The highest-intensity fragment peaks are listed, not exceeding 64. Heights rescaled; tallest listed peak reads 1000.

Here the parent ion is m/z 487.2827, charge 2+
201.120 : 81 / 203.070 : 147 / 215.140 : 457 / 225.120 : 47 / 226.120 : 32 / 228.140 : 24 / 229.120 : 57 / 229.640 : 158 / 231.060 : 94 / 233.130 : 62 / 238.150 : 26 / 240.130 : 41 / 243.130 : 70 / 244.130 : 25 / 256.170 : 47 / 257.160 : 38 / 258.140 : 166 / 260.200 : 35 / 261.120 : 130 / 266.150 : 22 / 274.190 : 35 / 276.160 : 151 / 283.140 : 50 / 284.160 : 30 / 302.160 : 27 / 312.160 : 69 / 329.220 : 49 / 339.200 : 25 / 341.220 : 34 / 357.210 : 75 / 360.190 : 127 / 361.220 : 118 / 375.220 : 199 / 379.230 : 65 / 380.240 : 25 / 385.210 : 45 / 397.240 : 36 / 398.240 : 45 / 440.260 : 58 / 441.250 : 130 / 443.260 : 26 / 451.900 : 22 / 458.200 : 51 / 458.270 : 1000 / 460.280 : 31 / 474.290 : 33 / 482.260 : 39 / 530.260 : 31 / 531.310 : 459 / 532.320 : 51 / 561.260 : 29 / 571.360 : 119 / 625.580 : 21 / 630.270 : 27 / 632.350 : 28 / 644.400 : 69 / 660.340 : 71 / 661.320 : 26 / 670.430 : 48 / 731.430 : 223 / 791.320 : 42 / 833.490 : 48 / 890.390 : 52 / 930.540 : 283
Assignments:
531.310 → y5+
215.140 → a2+
731.430 → y7+
375.220 → y3+
258.140 → y2-H2O+
276.160 → y2+
357.210 → y3-H2O+
243.130 → b2+
312.160 → b3-H2O+
644.400 → y6+
225.120 → b2-H2O+
482.260 → b5-H2O+
257.160 → y5-H2O++
474.290 → y4+
Proposed sequence: ELSIGVVEK (confidence 99%)
Modified residues: none
Formula: C43H76N10O15
Monoisotopic mass: 972.5492 Da
Error: +1.7 ppm
Bond coverage: 6 of 8
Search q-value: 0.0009
Order taken from the database: E1-L2, E8-K9

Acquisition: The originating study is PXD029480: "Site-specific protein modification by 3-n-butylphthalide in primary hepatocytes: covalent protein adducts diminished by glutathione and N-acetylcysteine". The sample material stems from Rattus norvegicus. Proteolysis: trypsin. Run on Q Exactive HF-X.